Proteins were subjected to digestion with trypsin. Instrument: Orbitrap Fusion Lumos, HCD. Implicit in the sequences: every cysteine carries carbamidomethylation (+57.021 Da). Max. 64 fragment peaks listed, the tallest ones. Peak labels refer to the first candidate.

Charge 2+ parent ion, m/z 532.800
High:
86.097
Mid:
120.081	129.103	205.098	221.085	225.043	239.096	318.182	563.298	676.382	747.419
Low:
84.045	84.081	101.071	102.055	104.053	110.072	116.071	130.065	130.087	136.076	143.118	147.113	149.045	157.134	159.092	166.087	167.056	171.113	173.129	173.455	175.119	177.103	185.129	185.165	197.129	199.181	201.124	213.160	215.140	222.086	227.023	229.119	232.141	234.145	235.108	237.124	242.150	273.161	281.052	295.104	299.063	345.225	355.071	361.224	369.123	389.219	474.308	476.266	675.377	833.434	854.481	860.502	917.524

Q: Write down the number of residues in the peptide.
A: Peptide length = 10 residues.

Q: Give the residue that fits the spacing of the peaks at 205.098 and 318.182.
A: Spacing 113.084 -> leucine or isoleucine (L/I), residue mass 113.084.

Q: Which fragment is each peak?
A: 175.119 (y1+); 232.141 (y2+); 345.225 (y3+); 476.266 (y4+); 563.298 (y5+); 676.382 (y6+); 747.419 (y7+); 860.502 (y8+); 917.524 (y9+); 205.098 (b2+); 318.182 (b3+); 389.219 (b4+); 177.103 (a2+); 361.224 (a4+); 143.118 (GI-CO internal); 157.134 (IA-CO internal); 171.113 (GI internal); 173.129 (LS-CO internal); 185.129 (IA internal); 201.124 (LS internal); 242.150 (GIA internal); 86.097 (L/I immonium); 104.053 (M immonium); 120.081 (F immonium)

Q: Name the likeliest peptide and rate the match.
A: FGIALSMLGR, probability 99%

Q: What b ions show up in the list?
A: b2, b3 and b4.

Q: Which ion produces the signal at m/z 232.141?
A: Assignment for m/z 232.141: y2+, i.e. the last 2 residues (GR), charge 1+.